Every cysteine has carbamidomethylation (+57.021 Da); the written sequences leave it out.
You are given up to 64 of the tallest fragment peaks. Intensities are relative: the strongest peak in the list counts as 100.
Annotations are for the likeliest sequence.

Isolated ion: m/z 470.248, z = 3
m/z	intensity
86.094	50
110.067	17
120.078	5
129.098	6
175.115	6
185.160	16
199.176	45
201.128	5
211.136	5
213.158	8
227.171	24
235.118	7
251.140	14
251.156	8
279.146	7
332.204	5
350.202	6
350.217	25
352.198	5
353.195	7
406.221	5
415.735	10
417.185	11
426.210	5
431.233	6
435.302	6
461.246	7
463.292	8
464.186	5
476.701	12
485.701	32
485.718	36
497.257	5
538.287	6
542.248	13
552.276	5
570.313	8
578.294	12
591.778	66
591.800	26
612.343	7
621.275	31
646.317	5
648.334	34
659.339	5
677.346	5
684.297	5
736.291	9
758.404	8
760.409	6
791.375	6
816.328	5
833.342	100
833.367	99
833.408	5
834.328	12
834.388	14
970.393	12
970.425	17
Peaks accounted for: [(461.25, "y4"), (621.28, "y5"), (736.29, "y6"), (833.37, "y7"), (417.19, "y7++"), (970.43, "y8"), (485.72, "y8++"), (542.25, "y9++"), (591.78, "y10++"), (648.33, "y11++"), (227.17, "b2"), (816.33, "y7-NH3"), (476.70, "y8-H2O++"), (213.16, "internal LV"), (235.12, "internal HP"), (350.22, "internal VIH"), (86.09, "Imm-L/I")]
Putative peptide: LLVIHPDCQSAR
Probability correct: 0.99
PTMs: only the fixed ones
Monoisotopic mass: 1407.7293 Da
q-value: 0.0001
Protein match: E3 ubiquitin-protein ligase TRIM71 (TRIM71, Q2Q1W2)
Location: 771-782
Taxon: Homo sapiens

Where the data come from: Taxon: Homo sapiens. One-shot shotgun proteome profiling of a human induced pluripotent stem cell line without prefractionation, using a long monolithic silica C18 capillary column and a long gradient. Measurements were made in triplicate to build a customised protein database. Recorded for this sample: strain: 201B7 induced pluripotent stem cell line (passage 32); material: cell lysate tryptic digest. Digestion protease: trypsin. Note that the instrument was TripleTOF 5600.